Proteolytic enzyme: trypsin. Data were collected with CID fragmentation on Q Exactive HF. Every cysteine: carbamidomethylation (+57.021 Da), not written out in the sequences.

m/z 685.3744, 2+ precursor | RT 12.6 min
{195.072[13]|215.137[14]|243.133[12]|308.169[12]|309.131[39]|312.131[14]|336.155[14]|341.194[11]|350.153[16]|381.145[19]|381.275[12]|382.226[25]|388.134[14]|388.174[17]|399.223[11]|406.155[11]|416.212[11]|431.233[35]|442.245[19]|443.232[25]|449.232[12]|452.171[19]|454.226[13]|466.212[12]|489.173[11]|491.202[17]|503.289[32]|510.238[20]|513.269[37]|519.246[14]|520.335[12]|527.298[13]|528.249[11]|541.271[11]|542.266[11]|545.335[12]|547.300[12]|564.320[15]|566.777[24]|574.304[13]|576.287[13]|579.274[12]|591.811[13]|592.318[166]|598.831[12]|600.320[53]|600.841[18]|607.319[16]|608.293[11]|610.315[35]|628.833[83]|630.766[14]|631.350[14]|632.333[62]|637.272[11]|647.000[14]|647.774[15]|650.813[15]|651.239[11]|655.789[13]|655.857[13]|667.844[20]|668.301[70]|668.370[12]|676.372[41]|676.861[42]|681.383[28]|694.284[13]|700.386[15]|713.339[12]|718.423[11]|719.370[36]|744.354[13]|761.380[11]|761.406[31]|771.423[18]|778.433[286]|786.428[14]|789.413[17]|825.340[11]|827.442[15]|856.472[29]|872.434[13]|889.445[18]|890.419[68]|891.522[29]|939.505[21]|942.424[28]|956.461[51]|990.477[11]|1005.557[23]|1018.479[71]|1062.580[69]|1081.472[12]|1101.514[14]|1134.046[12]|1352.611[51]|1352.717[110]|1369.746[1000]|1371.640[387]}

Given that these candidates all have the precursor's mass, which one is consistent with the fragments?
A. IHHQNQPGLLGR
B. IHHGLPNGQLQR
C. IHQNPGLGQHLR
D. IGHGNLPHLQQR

Candidate D.

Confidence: 99%
Peak identities: 308.169 b3; 309.131 int(HGN); 431.233 y3; 503.289 y8²⁺; 527.298 y4-NH3; 574.304 b6-H2O; 591.811 y10-NH3²⁺; 592.318 b6; 600.320 y10²⁺; 628.833 y11²⁺; 676.372 prec-H2O²⁺; 676.861 prec-NH3²⁺; 681.383 y5; 761.406 y6-NH3; 778.433 y6; 891.522 y7; 939.505 b9; 1005.557 y8; 1062.580 y9; 1369.746 prec